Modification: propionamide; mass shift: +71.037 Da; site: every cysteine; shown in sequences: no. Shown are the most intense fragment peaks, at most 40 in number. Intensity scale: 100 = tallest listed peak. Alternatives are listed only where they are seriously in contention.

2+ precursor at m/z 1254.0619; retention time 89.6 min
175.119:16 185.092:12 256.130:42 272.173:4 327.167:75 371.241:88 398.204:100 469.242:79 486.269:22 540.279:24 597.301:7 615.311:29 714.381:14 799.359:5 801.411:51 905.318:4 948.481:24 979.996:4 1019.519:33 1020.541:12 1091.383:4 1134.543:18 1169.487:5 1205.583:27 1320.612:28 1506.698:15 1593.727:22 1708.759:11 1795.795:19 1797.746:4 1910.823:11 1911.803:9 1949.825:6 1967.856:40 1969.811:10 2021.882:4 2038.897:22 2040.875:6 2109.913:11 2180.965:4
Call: [Acetyl]-AAAAAAAGDSDSWDADAFSVEDPVR
Estimated confidence: 99%
Monoisotopic mass: 2506.0884 Da
Explained intensity: 86%
Backbone bonds with an ion: 22 of 24
Source protein: Eukaryotic translation initiation factor 3 subunit J (EIF3J, O75822)
Position in protein: 2-26
Measured neutral mass: 2506.109 Da
Matched peaks:
mz,ion
398.204,b5
371.241,y3
469.242,b6
327.167,b4
801.411,y7
256.130,b3
1019.519,y9
615.311,y5
1320.612,y12
1205.583,y11
540.279,b7
948.481,y8
486.269,y4
1593.727,y14
1795.795,y16
1134.543,y10
175.119,y1
1506.698,y13
714.381,y6
185.092,b2
2109.913,y20
1708.759,y15
1910.823,y17
597.301,b8
1949.825,y18-H2O
799.359,b10
1169.487,b13-H2O

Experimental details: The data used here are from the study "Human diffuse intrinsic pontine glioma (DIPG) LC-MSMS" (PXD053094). Organism: Homo sapiens. The sample: material: anti-Flag immunoprecipitate from whole-cell lysate; extract: Flag affinity pull-down, SDS-PAGE gel bands. The enzyme used for digestion was trypsin. Instrument: Q Exactive HF (fragmentation by HCD).